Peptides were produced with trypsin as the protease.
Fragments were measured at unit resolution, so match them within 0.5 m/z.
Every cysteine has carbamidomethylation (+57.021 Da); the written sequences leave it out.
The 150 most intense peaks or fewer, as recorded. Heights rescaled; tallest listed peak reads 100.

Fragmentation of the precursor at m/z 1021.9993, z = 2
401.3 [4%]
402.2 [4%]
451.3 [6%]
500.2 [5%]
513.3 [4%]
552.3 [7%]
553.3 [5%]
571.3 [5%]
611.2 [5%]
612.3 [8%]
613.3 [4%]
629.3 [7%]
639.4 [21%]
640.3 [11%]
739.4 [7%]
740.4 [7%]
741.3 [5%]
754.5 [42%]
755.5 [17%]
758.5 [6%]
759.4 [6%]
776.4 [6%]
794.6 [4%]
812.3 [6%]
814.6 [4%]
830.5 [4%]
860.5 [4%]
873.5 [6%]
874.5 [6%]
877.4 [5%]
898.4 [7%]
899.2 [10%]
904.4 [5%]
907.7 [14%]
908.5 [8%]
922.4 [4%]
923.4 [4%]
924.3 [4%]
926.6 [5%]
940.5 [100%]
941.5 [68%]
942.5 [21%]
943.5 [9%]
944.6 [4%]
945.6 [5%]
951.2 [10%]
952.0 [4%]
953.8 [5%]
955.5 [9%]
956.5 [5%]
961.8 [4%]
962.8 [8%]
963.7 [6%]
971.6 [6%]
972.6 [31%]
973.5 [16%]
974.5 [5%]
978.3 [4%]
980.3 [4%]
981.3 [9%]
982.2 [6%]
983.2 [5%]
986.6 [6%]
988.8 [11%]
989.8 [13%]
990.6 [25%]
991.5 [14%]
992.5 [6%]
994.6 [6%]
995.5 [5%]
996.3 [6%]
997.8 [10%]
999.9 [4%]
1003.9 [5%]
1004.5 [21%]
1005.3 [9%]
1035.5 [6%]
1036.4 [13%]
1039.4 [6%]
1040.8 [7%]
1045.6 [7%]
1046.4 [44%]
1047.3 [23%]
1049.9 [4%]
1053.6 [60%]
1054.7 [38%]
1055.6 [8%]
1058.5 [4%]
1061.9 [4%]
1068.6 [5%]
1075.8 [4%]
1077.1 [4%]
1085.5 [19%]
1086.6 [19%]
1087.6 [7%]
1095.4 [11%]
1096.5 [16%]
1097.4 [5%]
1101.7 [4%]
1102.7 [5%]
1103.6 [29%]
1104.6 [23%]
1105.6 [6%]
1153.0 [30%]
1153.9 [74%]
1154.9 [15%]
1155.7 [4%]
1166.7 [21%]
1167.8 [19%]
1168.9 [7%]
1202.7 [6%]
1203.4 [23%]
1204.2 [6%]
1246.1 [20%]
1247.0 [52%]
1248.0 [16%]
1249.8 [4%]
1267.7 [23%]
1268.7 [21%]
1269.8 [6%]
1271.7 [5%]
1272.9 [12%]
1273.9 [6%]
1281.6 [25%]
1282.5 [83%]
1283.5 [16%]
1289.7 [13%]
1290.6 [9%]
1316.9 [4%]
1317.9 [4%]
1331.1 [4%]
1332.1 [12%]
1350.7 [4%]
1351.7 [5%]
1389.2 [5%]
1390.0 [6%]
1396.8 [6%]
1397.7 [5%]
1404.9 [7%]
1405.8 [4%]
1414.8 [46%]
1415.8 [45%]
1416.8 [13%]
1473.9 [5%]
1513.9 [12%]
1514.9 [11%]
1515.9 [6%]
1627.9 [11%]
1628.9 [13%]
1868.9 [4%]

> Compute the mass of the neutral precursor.
Computed: 2041.984 Da. Method: (m/z − 1.00728) × 2.

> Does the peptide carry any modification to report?
Yes - oxidation on M7.

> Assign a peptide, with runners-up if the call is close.
1) AASWNVM(ox)TLIWDSTYLR | 99%

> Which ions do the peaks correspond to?
m/z 451.3: y3
m/z 513.3: b5-NH3
m/z 552.3: y4
m/z 612.3: b6-NH3
m/z 613.3: b6-NH3 iso1
m/z 629.3: b6
m/z 639.4: y5
m/z 754.5: y6
m/z 755.5: y6 iso1
m/z 758.5: b7-H2O
m/z 776.4: b7
m/z 860.5: b8-NH3
m/z 877.4: b8
m/z 907.7: y14²⁺
m/z 940.5: y7
m/z 941.5: y7 iso1
m/z 951.2: y15²⁺
m/z 972.6: b9-H2O
m/z 986.6: y16²⁺
m/z 990.6: b9
m/z 991.5: b9 iso1
m/z 1053.6: y8
m/z 1054.7: y8 iso1
m/z 1085.5: b10-H2O
m/z 1086.6: b10-NH3
m/z 1087.6: b10-NH3 iso1
m/z 1103.6: b10
m/z 1104.6: b10 iso1
m/z 1166.7: y9
m/z 1167.8: y9 iso1
m/z 1249.8: y10-H2O
m/z 1267.7: y10
m/z 1268.7: y10 iso1
m/z 1271.7: b11-H2O
m/z 1289.7: b11
m/z 1290.6: b11 iso1
m/z 1396.8: y11-H2O
m/z 1414.8: y11
m/z 1415.8: y11 iso1
m/z 1513.9: y12
m/z 1514.9: y12 iso1
m/z 1627.9: y13
m/z 1628.9: y13 iso1
m/z 1868.9: b16

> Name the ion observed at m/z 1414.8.
The m/z 1414.8 peak is y11, meaning the last 11 residues (MTLIWDSTYLR), charge 1+.

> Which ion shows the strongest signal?
The m/z 940.5 peak is y7, meaning the last 7 residues (WDSTYLR), charge 1+.

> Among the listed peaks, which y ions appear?
y3, y4, y5, y6, y7, y8, y9, y10, y11, y12, y13, y14, y15 and y16.

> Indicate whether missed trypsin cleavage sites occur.
None.